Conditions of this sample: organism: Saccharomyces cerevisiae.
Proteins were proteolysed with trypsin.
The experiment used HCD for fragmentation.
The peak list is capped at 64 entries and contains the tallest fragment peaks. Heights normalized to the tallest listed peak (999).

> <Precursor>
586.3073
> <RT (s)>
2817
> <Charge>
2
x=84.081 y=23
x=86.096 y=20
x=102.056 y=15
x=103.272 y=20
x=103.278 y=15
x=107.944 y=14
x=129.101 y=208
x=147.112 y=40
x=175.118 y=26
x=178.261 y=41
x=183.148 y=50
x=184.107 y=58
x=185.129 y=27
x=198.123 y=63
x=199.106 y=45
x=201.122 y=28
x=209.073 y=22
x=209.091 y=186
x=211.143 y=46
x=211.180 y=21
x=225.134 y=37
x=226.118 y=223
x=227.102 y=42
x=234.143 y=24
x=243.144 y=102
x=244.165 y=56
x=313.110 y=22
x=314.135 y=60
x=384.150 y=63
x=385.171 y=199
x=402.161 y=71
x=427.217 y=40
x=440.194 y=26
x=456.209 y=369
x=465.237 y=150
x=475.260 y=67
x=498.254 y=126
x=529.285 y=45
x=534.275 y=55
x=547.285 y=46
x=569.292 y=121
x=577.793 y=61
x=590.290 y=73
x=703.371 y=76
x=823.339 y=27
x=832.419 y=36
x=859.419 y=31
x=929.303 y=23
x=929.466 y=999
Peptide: NKPEIDAATGR (0.99)
Mods: none; Precursor mass error: +0.6 ppm; Intensity explained: 53%; Bond coverage: 7 of 10; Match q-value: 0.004; Measured neutral mass: 1170.600 Da; Residues whose order the peaks leave open: A7-G10
Identified fragments: 84.081: imm. K-NH3; 86.096: imm. L/I; 102.056: imm. E; 175.118: y1; 199.106: internal PE-CO; 209.091: internal PE-H2O; 225.134: b2-H2O; 226.118: b2-NH3; 227.102: internal PE; 243.144: b2; 465.237: y9++; 475.260: y5; 529.285: y10++; 577.793: prec-NH3++; 590.290: y6; 703.371: y7; 832.419: y8; 929.466: y9